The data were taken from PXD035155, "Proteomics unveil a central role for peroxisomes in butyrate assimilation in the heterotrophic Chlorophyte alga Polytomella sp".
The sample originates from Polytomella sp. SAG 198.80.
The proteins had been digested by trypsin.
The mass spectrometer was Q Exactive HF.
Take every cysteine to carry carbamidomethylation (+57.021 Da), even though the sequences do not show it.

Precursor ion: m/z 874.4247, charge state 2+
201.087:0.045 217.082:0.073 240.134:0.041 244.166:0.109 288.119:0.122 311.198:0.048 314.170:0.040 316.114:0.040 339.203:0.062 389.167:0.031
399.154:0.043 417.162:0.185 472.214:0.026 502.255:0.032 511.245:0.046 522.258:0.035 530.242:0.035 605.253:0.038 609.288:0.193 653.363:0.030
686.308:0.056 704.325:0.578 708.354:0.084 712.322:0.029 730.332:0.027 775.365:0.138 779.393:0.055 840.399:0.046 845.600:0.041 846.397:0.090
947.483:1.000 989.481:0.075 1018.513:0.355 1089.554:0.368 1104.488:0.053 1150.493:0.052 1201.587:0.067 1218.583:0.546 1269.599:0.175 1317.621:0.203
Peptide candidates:
1. TDAEIEAAPAAVSYDPK [almost certain]
Formula: C76H118N18O29
Calculated mass: 1746.8312 Da
Error: +2.1 ppm
Intensity explained: 57%
Backbone bonds with an ion: 12 of 16
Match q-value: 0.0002
Protein: Cleft lip and palate associated transmembrane protein (PPAR00522_LOCUS17944, A0A7S0YSI7)
Protein positions: 189-205
Neutral mass: 1746.835 Da
Residues whose order the peaks leave open: T1-D2, P9-A10, Y14-D15, P16-K17
Fragment ions: y2+ at 244.166, y4+ at 522.258, y5+ at 609.288, y6+ at 708.354, y7+ at 779.393, y9+ at 947.483, y10+ at 1018.513, y11+ at 1089.554, b2+ at 217.082, b3+ at 288.119, b4+ at 417.162, b5+ at 530.242, b7+ at 730.332, y12-NH3+ at 1201.587, b4-H2O+ at 399.154, b7-H2O+ at 712.322, a4+ at 389.167, internal AE at 201.087, internal AAP at 240.134, internal AEI at 314.170, internal DAE at 316.114, internal PAAV at 339.203